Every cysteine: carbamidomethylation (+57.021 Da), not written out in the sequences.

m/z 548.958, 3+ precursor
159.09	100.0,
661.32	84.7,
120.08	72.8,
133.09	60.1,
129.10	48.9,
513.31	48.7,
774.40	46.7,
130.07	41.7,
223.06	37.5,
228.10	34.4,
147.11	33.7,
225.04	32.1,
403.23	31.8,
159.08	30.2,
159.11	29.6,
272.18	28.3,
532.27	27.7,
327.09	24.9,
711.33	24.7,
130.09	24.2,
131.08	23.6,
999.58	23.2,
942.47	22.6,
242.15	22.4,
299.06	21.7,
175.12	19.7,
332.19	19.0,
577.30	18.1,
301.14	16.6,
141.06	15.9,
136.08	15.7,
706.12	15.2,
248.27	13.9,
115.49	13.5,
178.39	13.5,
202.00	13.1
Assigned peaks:
129.10: y1-H2O
130.09: y1-NH3
131.08: a2
141.06: b2-H2O
147.11: y1
159.08: b2
159.09: imm. W
228.10: b3-H2O
242.15: internal IAG
332.19: y3
403.23: y4
532.27: y5
661.32: y6
774.40: y7
942.47: y8-H2O
Likeliest peptide: GTSVIAGVWLEEAGQK
Confidence: 90%
Modified residues: none
Matched intensity: 49%
Bonds covered: 7 of 15
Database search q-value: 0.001
Measured neutral mass: 1643.852 Da
Order not shown by the fragments: G1-T2, S3-W9, G14-Q15

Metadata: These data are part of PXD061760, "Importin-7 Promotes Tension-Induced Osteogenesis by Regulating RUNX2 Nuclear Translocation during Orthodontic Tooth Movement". The biological material was derived from Rattus norvegicus. The sample: material: bone marrow mesenchymal stem cells (lysate); pull-down: anti-IPO7 antibody; extract: immunoprecipitate. The sample was digested using trypsin. The mass spectrometer was Q Exactive. Where isotope peaks gave a fragment's charge, it was converted to its singly charged m/z.